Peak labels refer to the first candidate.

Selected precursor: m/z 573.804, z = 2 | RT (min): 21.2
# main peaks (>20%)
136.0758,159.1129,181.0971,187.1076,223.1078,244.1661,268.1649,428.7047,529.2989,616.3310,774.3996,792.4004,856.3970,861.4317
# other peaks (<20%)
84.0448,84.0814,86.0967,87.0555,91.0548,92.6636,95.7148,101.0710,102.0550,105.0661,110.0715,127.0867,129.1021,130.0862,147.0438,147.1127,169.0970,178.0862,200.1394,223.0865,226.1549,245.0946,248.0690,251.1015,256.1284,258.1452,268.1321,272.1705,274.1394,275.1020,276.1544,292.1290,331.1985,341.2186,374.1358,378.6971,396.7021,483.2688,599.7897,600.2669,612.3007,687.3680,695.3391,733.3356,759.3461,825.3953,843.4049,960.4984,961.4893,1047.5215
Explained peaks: 187.1076 [b2], 159.1129 [a2], 774.3996 [b8], 687.3680 [b7], 147.1127 [y1], 1047.5215 [y10], 960.4984 [y9], 169.0970 [b2-H2O], 129.1021 [y1-H2O], 84.0814 [immonium K-NH3], 130.0862 [y1-NH3], 84.0448 [immonium E-H2O], 274.1394 [a3], 258.1452 [y2-H2O], 102.0550 [immonium E], 276.1544 [y2], 378.6971 [b8-H2O(2+)]
Best match: VSDGVTKSPEK
Posterior probability: 0.99
Molecular formula: C48H83N13O19; Theoretical neutral mass: 1145.5928 Da; Matched intensity: 28%; Bond coverage: 6 of 10; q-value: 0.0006; Source protein: Microtubule-associated protein 2 (MAP2, P11137); Protein positions: 1527-1537; Organism: Homo sapiens

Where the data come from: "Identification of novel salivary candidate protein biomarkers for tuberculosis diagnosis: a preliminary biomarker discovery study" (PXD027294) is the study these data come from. The sample was obtained from Homo sapiens. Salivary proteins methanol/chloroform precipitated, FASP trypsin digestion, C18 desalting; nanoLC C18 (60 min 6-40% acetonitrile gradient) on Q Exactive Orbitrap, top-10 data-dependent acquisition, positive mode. Sample conditions: material: saliva. The digestion used trypsin. Precursors were fragmented using HCD; instrument: Q Exactive.